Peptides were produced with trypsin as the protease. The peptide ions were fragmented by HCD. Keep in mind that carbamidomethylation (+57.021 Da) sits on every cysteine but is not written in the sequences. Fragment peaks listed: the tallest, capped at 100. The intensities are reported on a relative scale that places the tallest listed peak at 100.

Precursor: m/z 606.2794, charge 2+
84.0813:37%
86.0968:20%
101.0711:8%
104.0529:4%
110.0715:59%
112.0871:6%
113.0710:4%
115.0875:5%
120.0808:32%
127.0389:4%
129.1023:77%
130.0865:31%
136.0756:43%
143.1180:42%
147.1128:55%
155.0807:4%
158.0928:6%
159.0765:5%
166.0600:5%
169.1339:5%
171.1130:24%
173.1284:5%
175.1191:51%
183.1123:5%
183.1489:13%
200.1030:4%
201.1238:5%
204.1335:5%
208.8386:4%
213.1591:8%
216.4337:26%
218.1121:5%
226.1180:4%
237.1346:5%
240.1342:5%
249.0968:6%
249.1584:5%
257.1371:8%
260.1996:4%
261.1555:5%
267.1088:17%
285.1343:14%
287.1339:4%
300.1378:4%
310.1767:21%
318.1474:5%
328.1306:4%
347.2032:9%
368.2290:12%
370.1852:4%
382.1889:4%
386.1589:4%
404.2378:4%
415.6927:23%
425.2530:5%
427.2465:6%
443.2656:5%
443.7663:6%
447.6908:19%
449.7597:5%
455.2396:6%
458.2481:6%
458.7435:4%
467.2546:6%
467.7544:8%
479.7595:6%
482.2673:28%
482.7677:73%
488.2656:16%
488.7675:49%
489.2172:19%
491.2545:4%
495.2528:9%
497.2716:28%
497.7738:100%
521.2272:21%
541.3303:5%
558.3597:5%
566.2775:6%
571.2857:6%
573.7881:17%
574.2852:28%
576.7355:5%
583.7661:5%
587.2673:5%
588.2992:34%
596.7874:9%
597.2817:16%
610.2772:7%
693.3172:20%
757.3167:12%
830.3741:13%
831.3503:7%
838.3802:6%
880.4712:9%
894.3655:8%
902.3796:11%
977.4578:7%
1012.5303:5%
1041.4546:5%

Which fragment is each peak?
* 84.0813 = imm K-NH3
* 104.0529 = imm M
* 110.0715 = imm H
* 120.0808 = imm F
* 129.1023 = y1-H2O
* 130.0865 = y1-NH3
* 136.0756 = imm Y
* 143.1180 = a2
* 147.1128 = y1
* 171.1130 = b2
* 310.1767 = y2
* 415.6927 = y7-CH4SO++
* 427.2465 = a4
* 447.6908 = y7++
* 455.2396 = b4
* 495.2528 = y4
* 521.2272 = y8++
* 597.2817 = prec-H2O++
* 610.2772 = y5
* 693.3172 = y6-CH4SO
* 757.3167 = y6
* 830.3741 = y7-CH4SO
* 831.3503 = b7
* 838.3802 = b8-CH4SO
* 894.3655 = y7
* 902.3796 = b8
* 1041.4546 = y8

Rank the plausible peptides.
AVFHM(ox)DNAYK, 99%

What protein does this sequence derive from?
Xanthine dehydrogenase/oxidase (Xdh, Q00519), residues 884 to 893.

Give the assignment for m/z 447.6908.
The signal at m/z 447.6908 is annotated y7++: the last 7 residues (HMDNAYK), charge 2+.

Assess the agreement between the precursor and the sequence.
The expected m/z is 606.2793, making the error +0.1 ppm.